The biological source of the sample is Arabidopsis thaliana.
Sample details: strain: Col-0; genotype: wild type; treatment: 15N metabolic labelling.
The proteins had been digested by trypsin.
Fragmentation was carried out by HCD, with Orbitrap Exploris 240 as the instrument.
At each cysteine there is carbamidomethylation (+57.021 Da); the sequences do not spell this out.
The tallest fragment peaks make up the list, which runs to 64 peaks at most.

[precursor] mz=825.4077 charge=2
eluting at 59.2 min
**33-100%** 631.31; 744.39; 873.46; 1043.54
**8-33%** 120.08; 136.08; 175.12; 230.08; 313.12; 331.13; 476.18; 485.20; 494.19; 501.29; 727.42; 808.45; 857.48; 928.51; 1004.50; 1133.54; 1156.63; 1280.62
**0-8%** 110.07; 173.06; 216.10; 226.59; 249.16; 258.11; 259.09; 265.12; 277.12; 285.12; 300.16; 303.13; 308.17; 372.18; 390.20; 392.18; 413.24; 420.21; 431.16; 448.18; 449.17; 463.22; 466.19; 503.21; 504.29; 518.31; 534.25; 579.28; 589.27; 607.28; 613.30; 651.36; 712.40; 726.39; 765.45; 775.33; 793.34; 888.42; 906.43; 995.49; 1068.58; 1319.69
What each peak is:
  420.21 y4
  534.25 y6 +GG
  631.31 y7 +P
  744.39 y8 +L
  857.48 y9 +I
  928.51 y10 +A
  1043.54 y11 +D
  1156.63 y12 +I
  1319.69 y13 +Y
  173.06 b2 +DG
  230.08 b3 +G
  331.13 b4 +T
  494.19 b5 +Y
  607.28 b6 +I
  793.34 b8 +DA
  906.43 b9 +I
  613.30 y7-18
  726.39 y8-18
  313.12 b4-18
  476.18 b5-18
  589.27 b6-18
  775.33 b8-18
  888.42 b9-18
  303.13 a4
  466.19 a5
  579.28 a6
  216.10 GGT internal
  265.12 TY internal
  300.16 IDA internal
  392.18 YID internal
  463.22 YIDA internal
  485.20 PGGSAD internal
  136.08 immonium Y
Interpretation: DGGTYIDAILPGGSADK 99%
Mods: none
Molecular formula: C71H112N18O27
Calculated monoisotopic mass: 1648.7944 Da
Precursor error: +3.9 ppm
Backbone bonds with an ion: 11 of 16
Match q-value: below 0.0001
Neutral mass: 1648.801 Da
Probable co-eluting peptide: EQIFEMPTGGAAIMR/2 at m/z 825.91, with y1 175.12, b2 258.11, y9 873.46, y10 1004.50, y11 1133.54, y12 1280.62